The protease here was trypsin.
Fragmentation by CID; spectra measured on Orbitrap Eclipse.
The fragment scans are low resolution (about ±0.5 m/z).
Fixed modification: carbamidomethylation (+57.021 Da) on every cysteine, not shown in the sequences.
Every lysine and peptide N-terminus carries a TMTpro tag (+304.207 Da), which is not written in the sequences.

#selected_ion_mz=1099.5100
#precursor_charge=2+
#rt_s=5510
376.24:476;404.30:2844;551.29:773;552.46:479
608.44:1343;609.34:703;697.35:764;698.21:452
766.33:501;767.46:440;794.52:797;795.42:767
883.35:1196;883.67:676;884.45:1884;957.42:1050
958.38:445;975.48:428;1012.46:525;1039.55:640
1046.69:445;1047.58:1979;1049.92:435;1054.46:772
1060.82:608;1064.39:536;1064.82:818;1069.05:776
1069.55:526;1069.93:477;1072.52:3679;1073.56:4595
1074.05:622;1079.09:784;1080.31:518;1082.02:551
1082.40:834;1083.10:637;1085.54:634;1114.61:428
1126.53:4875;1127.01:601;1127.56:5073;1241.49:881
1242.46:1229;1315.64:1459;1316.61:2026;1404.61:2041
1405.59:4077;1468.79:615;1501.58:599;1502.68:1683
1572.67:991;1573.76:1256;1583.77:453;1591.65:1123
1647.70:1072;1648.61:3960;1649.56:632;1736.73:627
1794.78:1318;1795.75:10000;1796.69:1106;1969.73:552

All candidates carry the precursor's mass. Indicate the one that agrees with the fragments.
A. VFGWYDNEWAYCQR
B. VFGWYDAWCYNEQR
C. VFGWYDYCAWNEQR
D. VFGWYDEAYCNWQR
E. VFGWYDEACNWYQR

A (VFGWYDNEWAYCQR). Per candidate, the matched b and y ions number 18 for A, 12 for B, 12 for C, 12 for D and 13 for E.

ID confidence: almost certain
Annotated peaks: a_1 at 376.24, b_1 at 404.30, b_2 at 551.29, b_3 at 608.44, y_5 at 697.35, y_5 M+1 at 698.21, a_4 at 766.33, b_4 at 794.52, y_6 at 883.35, b_5 at 957.42, b_5 M+1 at 958.38, y_7 at 1012.46, b_6-H2O at 1054.46, b_6 at 1072.52, y_8 at 1126.53, y_9 at 1241.49, b_8 at 1315.64, y_10 at 1404.61, b_9 at 1501.58, b_10 or y_11-H2O at 1572.67, y_12 at 1647.70, y_13 at 1794.78